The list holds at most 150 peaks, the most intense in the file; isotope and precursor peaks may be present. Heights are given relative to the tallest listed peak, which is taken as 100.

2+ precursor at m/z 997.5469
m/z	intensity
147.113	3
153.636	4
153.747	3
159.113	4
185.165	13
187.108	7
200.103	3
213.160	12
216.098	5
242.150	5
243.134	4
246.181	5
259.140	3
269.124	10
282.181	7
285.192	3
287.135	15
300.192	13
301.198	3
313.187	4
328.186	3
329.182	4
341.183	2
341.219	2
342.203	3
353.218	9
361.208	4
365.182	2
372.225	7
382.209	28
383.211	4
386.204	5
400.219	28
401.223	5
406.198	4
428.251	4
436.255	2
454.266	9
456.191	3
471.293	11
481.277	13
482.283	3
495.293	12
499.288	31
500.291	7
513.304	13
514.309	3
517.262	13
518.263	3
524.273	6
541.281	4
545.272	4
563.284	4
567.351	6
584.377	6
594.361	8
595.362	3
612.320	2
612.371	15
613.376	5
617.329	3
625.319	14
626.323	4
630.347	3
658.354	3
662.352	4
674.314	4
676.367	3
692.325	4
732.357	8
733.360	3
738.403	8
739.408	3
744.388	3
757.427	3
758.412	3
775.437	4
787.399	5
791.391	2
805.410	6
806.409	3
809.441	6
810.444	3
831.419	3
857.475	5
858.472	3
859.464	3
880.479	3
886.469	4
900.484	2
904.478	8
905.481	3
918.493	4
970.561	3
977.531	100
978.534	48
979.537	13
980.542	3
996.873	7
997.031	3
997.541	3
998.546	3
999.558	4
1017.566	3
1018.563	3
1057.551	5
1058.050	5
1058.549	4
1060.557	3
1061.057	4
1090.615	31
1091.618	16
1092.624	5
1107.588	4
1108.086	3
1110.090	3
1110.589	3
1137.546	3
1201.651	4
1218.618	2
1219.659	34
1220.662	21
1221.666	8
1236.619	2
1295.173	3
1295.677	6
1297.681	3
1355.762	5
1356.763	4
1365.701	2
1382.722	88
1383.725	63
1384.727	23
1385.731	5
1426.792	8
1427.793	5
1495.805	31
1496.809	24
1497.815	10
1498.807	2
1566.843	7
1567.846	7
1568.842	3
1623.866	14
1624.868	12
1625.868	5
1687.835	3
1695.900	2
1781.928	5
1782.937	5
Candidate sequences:
  LVSAGAIYELPAALTYDVK (confident)
Modifications: none
Formula: C93H148N20O28
Calculated mass: 1993.0772 Da
Mass error: +1.0 ppm
Matched intensity: 72%
Bonds covered: 17 of 18
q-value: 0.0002
From protein: alpha-glucosidase (CD98hc, A0A0B4KGE4)
Species: Drosophila melanogaster
Stretches of unproven order: L1-V2
Annotated peaks:
  147.113 y1
  246.181 y2
  361.208 y3
  524.273 y4
  625.319 y5
  738.403 y6
  809.441 y7
  880.479 y8
  977.531 y9
  1090.615 y10
  1219.659 y11
  1382.722 y12
  1495.805 y13
  1566.843 y14
  1623.866 y15
  1781.928 y17
  213.160 b2
  300.192 b3
  428.251 b5
  499.288 b6
  612.371 b7
  775.437 b8
  904.478 b9
  1017.566 b10
  1201.651 y11-H2O
  1365.701 y12-NH3
  282.181 b3-H2O
  353.218 b4-H2O
  481.277 b6-H2O
  594.361 b7-H2O
  757.427 b8-H2O
  886.469 b9-H2O
  999.558 b10-H2O
  185.165 a2
  471.293 a6
  584.377 a7
  997.541 precursor^2
  159.113 VS-CO internal
  187.108 VS internal
  200.103 AGA internal
  216.098 SAG internal
  242.150 GAI internal
  243.134 EL internal
  287.135 SAGA internal
  313.187 AGAI internal
  406.198 IYE internal
  454.266 PAALT internal
  617.329 PAALTY internal
  301.198 b3 13C
  482.283 b6-H2O 13C
  500.291 b6 13C
  595.362 b7-H2O 13C
  613.376 b7 13C
  626.323 y5 13C
  739.408 y6 13C
  810.444 y7 13C
  905.481 b9 13C
  978.534 y9 13C
  979.537 y9 13C2
  980.542 y9 13C3
  1018.563 b10 13C
  1091.618 y10 13C
  1092.624 y10 13C2
  1220.662 y11 13C
  1221.666 y11 13C2
  1383.725 y12 13C
  1384.727 y12 13C2
  1385.731 y12 13C3
  1496.809 y13 13C
  1497.815 y13 13C2
  1498.807 y13 13C3
  1567.846 y14 13C
  1568.842 y14 13C2
  1624.868 y15 13C
  1625.868 y15 13C2
  1782.937 y17 13C

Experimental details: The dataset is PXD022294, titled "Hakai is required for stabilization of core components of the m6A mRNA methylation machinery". Sample: Drosophila melanogaster. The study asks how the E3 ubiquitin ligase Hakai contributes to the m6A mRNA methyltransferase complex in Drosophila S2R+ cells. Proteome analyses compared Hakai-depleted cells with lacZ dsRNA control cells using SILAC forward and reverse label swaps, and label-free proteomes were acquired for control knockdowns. Conditions of this sample: strain: S2R+; material: cells; silac mix: Hakai knockdown (heavy) vs lacZ control knockdown (light), forward. The proteins were cleaved with trypsin. Tandem mass spectra were obtained on Q Exactive Plus by means of HCD fragmentation.